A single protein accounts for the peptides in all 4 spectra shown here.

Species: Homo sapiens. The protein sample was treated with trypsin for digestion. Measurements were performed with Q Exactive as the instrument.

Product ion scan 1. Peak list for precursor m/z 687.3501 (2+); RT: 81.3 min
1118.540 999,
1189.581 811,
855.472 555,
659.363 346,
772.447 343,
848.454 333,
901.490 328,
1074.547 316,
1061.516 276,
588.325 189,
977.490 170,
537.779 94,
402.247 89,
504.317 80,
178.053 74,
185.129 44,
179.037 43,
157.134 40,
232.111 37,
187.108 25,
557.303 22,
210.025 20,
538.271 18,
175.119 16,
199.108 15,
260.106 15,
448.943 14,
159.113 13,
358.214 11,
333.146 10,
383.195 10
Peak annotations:
175.119  y1+ +R
402.247  y4+ +GVA
588.325  y5+ +W
659.363  y6+ +A
772.447  y7+ +L
901.490  y8+ +E
1061.516  y9+ +C(cam)
1118.540  y10+ +G
1189.581  y11+ +A
185.129  b2+ +AL
157.134  a2+
Peptide call: ALAGC(cam)ELAWGVAR (99%)

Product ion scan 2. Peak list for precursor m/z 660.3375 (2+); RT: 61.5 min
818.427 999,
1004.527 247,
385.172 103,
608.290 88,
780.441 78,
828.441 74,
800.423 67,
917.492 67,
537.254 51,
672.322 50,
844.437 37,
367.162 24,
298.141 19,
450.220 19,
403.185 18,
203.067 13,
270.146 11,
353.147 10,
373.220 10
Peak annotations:
450.220  y4+
537.254  y5+ +S
608.290  y6+ +A
818.427  y8+ +PI
917.492  y9+ +V
1004.527  y10+ +S
203.067  b2+ +N(deam)S
403.185  b4+ +IS
800.423  y8-H2O+
298.141  b3-H2O+
385.172  b4-H2O+
Peptide call: N(deam)SISVPIASTSDK (98%)

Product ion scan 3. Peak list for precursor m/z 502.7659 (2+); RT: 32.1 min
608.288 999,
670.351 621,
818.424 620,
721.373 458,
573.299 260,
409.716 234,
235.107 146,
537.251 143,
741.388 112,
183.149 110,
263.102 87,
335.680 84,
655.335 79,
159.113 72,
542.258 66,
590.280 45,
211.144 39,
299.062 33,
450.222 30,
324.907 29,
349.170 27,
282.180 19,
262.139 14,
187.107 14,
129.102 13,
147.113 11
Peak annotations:
147.113  y1+ +K
262.139  y2+ +D
349.170  y3+ +S
450.222  y4+ +T
537.251  y5+ +S
608.288  y6+ +A
721.373  y7+ +I
818.424  y8+ +P
409.716  y8++
187.107  b2+ +SV
129.102  y1-H2O+
590.280  y6-H2O+
159.113  a2+
183.149  PI-CO internal
211.144  PI internal
282.180  PIA internal
Peptide call: SVPIASTSDK (99%)

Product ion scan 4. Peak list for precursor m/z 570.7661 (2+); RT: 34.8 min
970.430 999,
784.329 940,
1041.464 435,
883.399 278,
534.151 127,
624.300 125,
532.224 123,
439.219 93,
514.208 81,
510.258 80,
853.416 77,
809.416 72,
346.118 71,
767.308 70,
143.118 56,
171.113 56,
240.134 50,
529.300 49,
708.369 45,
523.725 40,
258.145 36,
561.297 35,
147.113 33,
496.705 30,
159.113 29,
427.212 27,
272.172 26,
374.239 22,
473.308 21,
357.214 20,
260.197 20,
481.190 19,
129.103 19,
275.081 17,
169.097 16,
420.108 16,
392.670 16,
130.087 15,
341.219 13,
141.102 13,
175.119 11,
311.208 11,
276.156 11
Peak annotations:
147.113  y1+ +K
276.156  y2+ +E
439.219  y3+ +Y
510.258  y4+ +A
624.300  y5+ +N
784.329  y6+ +C(cam)
392.670  y6++
883.399  y7+ +V
970.430  y8+ +S
1041.464  y9+ +A
171.113  b2+ +VA
258.145  b3+ +S
357.214  b4+ +V
129.103  y1-H2O+
130.087  y1-NH3+
767.308  y6-NH3+
240.134  b3-H2O+
143.118  a2+
275.081  C(cam)N internal
346.118  C(cam)NA internal
Peptide call: VASVC(cam)NAYEK (90%)

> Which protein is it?
Perilipin-1 (PLIN1, O60240).

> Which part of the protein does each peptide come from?
VASVCNAYEK (51-60), NSISVPIASTSDK (129-141), SVPIASTSDK (132-141), ALAGCELAWGVAR (146-158).

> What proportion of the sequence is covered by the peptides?
7% of the sequence (36 out of 522 residues).